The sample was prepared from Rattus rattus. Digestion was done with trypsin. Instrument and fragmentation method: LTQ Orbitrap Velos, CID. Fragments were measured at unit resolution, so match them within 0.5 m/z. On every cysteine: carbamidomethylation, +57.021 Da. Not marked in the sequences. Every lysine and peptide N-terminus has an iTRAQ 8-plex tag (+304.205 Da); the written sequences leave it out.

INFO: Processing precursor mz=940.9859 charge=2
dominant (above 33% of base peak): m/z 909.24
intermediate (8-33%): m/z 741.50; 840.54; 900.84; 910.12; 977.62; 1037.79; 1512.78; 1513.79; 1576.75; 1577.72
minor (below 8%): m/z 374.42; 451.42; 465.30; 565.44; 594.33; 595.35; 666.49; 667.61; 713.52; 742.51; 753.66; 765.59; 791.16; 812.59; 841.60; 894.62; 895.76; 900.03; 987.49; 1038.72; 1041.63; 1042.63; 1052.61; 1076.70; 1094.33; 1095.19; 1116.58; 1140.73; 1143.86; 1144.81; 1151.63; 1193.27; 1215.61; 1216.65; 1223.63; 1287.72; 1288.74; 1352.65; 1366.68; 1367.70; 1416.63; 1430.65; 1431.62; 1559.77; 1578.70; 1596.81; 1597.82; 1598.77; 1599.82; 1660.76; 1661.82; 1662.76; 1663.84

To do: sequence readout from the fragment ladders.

The precursor at m/z 940.9859 with charge 2+ has a neutral mass of 1879.957 Da.

y ladder as read from the C-terminus, with water plus a proton (19.018) as the base:
y1 451.42: +432.40 = K(+304.21)
y2 565.44: +114.02 = N
y3 666.49: +101.05 = T
y4 765.59: +99.10 = V
y5 894.62: +129.03 = E
y6 1041.63: +147.01 = a mass that would fit F, or M(+15.99)
y7 1140.73: +99.10 = V
y8 1287.72: +146.99 = F
Last y ion to whole peptide (MH+): 593.24 = possibly C(+57.02) + E, after taking off the terminal +304.21

b ions read from the N-terminal end; the starting point is a proton (1.007):
b1 465.30: +464.29 = C(+57.02) with the terminal +304.21
b2 594.33: +129.03 = E
b3 741.50: +147.17 = F
b4 840.54: +99.04 = V
b5 987.49: +146.95 = a mass that would fit F, or M(+15.99)
b6 1116.58: +129.09 = E
b7 1215.61: +99.03 = V
b9 1430.65: +215.04 = possibly N + T, or Q + S
Going from the last b ion to the whole peptide (MH+ minus water): 432.30 = K(+304.21)

Together the steps give CEFV<146.95>EVTNK, with each open stretch written as its mass.

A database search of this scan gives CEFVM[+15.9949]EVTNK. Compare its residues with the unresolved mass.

The gap of 146.95 is M[+15.9949], calculated 147.035.
Its calculated mass is 1879.963 Da, and the precursor gives 1879.957.

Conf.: very strong
Peak annotations: 451.42: y1; 465.30: b1; 565.44: y2; 594.33: b2; 595.35: b2 isotope; 666.49: y3; 667.61: y3 isotope; 713.52: a3; 741.50: b3; 742.51: b3 isotope; 765.59: y4; 812.59: a4; 840.54: b4; 841.60: b4 isotope; 894.62: y5; 895.76: y5 isotope; 987.49: b5; 1041.63: y6; 1042.63: y6 isotope; 1116.58: b6; 1140.73: y7; 1215.61: b7; 1216.65: b7 isotope; 1287.72: y8; 1288.74: a8; 1430.65: b9; 1431.62: b9 isotope